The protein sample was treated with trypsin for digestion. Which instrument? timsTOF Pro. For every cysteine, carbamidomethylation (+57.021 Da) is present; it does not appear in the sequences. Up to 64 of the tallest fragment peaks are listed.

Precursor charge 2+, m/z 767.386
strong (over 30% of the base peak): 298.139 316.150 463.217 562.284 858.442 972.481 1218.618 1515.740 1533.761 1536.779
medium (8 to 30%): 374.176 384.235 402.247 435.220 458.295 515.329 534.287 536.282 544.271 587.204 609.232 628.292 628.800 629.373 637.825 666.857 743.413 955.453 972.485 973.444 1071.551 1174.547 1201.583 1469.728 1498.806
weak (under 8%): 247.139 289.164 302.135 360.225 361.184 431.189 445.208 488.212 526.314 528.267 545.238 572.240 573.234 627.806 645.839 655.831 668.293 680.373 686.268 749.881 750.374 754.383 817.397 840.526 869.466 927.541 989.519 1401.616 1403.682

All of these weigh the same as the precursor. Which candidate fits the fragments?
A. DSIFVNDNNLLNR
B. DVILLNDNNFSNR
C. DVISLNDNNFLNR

Candidate A.

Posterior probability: 99%
Annotation:
b4 463.217
precursor 1533.761
b5 562.284
y10 1218.618
b3-18 298.139
b3 316.150
y7 858.442
y9 1071.551
y6 743.413
y10-17 1201.583
y4 515.329
y8-17 955.453
y3 402.247
y8 972.485
b5-18 544.271
a4 435.220
y5 629.373
y9^2 536.282
y3-18 384.235
b4-18 445.208
int. FVN 361.184
y2 289.164
int. IFV 360.225